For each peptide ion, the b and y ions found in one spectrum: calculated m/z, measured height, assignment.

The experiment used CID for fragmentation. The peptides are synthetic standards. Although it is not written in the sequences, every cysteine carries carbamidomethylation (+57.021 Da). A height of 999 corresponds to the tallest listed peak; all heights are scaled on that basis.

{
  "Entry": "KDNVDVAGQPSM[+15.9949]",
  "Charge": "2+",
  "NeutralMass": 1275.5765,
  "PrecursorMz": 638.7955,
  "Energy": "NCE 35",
  "mz": [244.1292,253.0853,350.1380,358.1721,457.2405,464.2302,478.1966,535.2181,556.2725,572.2675,606.2552,671.3359,705.3236,742.3730,799.3945,820.3505,919.4189,927.4531,1024.5059,1033.4619,1111.5378],
  "int": [10,70,659,20,120,40,60,200,70,180,929,430,80,310,80,90,20,999,30,40,80],
  "ann": ["b2","y2","y3","b3","b4","b9++","y4","y5","b11++","b5","y6","b6","y7","b7","b8","y8","y9","b9","b10","y10","b11"]
}

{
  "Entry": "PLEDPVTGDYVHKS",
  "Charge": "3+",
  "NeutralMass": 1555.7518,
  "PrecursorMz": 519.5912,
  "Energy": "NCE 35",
  "mz": [186.1055,211.1441,234.1448,235.6397,317.1714,340.1867,371.2037,374.6848,403.1956,453.7194,455.2137,470.2722,503.2536,552.2664,609.2935,633.3355,651.3348,662.3144,673.8148,726.3619,730.3568,748.3624,752.3825,805.3839,809.4039,906.4316,924.4309,1087.4943,1102.5527,1186.5626],
  "int": [10,120,90,50,110,70,130,50,110,559,589,190,90,999,190,110,440,999,589,210,350,80,60,300,20,440,110,20,10,20],
  "ann": ["y3++","b2","y2","y4++","y5++","b3","y3","y6++","y7++","y8++","b4","y4","y9++","b5","y11++","y5","b6","b12++","y12++","b13++","y13++","y6","b7","y7","b8","y8","b9","b10","y10","b11"]
}

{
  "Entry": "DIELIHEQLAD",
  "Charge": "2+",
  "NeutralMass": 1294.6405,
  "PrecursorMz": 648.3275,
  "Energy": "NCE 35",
  "mz": [229.1183,358.1609,425.7189,471.2449,534.2720,546.2902,575.2672,581.8088,584.3290,590.8140,712.3260,721.3879,825.4101,850.4305,938.4942,1067.5367],
  "int": [21,32,11,42,21,11,999,21,63,21,63,21,42,21,32,42],
  "ann": ["b2","b3","b7++","b4","y9++","b9++","y5","b10++","b5","y10++","y6","b6","y7","b7","y8","y9"]
}

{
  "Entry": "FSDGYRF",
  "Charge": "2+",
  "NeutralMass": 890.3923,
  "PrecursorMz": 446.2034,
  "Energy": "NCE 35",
  "mz": [166.0863,235.1077,322.1874,329.1532,350.1347,363.6639,372.6692,407.1561,485.2507,542.2722,570.2195,657.2991,726.3206,744.3311],
  "int": [60,420,50,20,80,80,30,20,60,190,10,999,120,220],
  "ann": ["y1","b2","y2","y5++","b3","b6++","y6++","b4","y3","y4","b5","y5","b6","y6"]
}

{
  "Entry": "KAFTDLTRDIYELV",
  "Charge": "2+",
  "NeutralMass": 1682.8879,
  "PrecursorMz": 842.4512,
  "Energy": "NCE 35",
  "mz": [523.2762,524.7747,563.2824,581.3168,636.3603,662.8484,676.3665,727.3698,742.8852,751.3873,777.4141,778.4037,783.9117,907.4883,933.5153,1008.5360,1048.5422,1121.6201,1161.6262,1236.6471,1324.6896,1337.6947,1453.7322,1484.7632,1555.8003],
  "int": [20,20,40,30,20,100,30,579,10,10,30,30,999,20,20,30,50,60,100,20,60,20,30,30,30],
  "ann": ["y4","b9++","b5","b10++","y5","b11++","b6","b12++","y12++","y6","b7","y13++","b13++","y7","b8","y8","b9","y9","b10","y10","b11","y11","b12","y12","y13"]
}

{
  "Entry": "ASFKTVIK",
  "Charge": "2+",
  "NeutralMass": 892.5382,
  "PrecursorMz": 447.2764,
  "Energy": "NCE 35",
  "mz": [147.1128,159.0764,260.1969,294.7076,306.1448,359.2653,368.2418,374.2236,411.7578,434.2398,460.3130,535.2875,588.4079,634.3559,735.4763,747.4399,822.5084],
  "int": [290,80,160,20,10,130,999,40,959,50,380,50,430,230,420,529,40],
  "ann": ["y1","b2","y2","y5++","b3","y3","y6++","b7++","y7++","b4","y4","b5","y5","b6","y6","b7","y7"]
}

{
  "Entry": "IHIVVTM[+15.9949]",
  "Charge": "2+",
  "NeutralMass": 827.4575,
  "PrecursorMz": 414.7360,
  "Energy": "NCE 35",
  "mz": [166.0532,251.1503,267.1009,332.2130,358.1940,364.2343,366.1693,463.3027,465.2378,562.3712,578.3218,663.4188],
  "int": [400,110,929,20,30,140,290,350,90,999,80,559],
  "ann": ["y1","b2","y2","b6++","y6++","b3","y3","b4","y4","b5","y5","b6"]
}

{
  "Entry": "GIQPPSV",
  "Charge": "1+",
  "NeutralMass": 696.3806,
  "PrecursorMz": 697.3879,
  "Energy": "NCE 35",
  "mz": [302.1711,396.2242,399.2238,493.2769,527.2824,580.3090],
  "int": [70,30,999,20,30,70],
  "ann": ["y3","b4","y4","b5","y5","b6"]
}

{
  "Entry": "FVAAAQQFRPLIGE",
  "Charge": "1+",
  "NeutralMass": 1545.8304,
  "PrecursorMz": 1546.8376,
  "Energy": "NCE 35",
  "mz": [460.2554,528.3028,588.3140,684.4039,716.3726,831.4723,863.4410,959.5309,1019.5421,1087.5895,1116.5948,1158.6266,1229.6637,1300.7008,1342.7631,1399.7692],
  "int": [30,140,90,90,90,230,120,160,999,90,20,220,430,240,210,849],
  "ann": ["b5","y5","b6","y6","b7","y7","b8","y8","b9","y9","b10","y10","y11","y12","b12","y13"]
}